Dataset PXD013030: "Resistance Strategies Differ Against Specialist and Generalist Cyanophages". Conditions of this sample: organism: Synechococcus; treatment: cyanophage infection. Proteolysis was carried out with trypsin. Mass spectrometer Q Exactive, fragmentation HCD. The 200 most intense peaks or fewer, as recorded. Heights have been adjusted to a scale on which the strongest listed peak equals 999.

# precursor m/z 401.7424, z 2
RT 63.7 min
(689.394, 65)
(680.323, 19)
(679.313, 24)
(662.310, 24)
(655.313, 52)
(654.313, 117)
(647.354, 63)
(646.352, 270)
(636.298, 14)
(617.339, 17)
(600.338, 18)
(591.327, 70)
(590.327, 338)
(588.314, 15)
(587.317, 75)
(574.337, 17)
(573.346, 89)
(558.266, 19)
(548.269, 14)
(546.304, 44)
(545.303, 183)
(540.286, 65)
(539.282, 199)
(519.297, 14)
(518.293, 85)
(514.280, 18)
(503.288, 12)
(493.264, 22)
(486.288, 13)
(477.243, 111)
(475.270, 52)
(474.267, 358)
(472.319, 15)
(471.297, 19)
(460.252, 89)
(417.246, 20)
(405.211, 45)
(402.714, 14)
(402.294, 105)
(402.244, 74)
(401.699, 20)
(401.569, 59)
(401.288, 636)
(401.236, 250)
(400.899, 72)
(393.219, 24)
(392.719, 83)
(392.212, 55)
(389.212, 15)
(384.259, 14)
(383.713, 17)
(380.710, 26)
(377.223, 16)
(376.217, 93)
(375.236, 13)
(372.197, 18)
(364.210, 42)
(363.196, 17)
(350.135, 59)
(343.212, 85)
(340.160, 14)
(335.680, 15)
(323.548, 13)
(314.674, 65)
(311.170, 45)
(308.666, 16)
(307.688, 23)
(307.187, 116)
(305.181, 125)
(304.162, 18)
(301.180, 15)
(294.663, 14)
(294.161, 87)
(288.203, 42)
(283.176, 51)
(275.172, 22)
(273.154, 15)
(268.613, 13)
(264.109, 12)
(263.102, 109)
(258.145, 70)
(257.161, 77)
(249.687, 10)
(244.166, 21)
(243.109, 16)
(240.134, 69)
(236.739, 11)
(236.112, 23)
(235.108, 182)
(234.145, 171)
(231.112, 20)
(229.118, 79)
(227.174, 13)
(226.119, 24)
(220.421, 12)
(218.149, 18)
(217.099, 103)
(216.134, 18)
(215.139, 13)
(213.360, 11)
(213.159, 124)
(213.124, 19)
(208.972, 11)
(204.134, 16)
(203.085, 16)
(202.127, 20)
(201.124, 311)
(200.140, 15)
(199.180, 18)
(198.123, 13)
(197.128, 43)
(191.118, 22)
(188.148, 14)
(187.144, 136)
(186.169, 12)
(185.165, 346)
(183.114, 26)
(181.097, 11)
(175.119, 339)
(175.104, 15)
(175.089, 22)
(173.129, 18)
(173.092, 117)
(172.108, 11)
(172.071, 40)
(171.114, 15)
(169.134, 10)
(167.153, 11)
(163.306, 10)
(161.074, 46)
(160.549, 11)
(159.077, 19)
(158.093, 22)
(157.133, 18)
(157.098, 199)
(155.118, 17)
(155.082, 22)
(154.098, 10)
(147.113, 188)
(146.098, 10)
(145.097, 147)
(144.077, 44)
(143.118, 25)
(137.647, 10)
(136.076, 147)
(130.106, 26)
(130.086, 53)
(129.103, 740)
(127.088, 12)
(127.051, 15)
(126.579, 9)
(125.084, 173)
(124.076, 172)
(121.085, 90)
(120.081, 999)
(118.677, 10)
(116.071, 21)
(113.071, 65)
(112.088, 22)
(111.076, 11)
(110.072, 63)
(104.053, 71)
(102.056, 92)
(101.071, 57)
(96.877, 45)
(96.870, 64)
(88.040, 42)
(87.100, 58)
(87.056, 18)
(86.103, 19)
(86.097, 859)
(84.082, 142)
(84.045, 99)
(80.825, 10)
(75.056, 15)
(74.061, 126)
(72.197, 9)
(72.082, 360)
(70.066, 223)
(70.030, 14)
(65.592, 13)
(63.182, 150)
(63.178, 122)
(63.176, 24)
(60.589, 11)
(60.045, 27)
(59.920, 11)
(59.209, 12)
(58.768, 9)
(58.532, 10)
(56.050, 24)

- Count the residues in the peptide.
  Number of residues: 7.

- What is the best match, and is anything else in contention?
  LVINSTR
P(correct): 0.90

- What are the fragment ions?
  175.119,y1
363.196,y3
477.243,y4
590.327,y5
689.394,y6
213.159,b2
158.093,y1-NH3
185.165,a2
60.045,imm(S)
72.082,imm(V)
74.061,imm(T)
86.097,imm(L/I)
87.056,imm(N)
112.088,imm(R-NH3)
87.100,imm(L/I) M+1
186.169,a2 M+1
591.327,y5 M+1